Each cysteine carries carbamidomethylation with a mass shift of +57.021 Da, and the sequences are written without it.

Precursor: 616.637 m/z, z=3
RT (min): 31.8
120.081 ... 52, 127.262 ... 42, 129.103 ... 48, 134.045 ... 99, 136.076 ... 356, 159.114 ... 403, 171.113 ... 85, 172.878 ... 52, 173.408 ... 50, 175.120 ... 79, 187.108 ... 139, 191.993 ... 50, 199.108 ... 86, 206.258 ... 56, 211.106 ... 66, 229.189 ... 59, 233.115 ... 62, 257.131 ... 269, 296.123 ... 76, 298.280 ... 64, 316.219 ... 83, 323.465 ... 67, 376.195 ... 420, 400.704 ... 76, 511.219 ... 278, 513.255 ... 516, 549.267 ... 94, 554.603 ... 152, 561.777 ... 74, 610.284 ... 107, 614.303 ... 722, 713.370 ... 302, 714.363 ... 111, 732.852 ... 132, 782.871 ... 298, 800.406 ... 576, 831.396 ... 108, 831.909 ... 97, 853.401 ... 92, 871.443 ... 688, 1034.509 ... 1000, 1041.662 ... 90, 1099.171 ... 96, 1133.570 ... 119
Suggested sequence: VSPTN(deam)NTVYASVTHSNR
Assignment confidence: 0.50
Lower-ranked matches: VSPTNN(deam)TVYASVTHSNR 0.45
These differ only in where the modification sits.
Marked peaks under the best match:
- 136.076: imm. Y
- 159.114: a2
- 171.113: PT-CO internal
- 175.120: y1
- 187.108: b2
- 199.108: PT internal
- 257.131: y4^2
- 376.195: y3
- 400.704: y7^2
- 513.255: y4
- 554.603: y15^3
- 614.303: y5
- 713.370: y6
- 782.871: y14^2
- 800.406: y7
- 831.396: y15^2
- 871.443: y8
- 1034.509: y9
- 1133.570: y10

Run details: Species of origin: Homo sapiens. The technique used to fragment the peptides was HCD.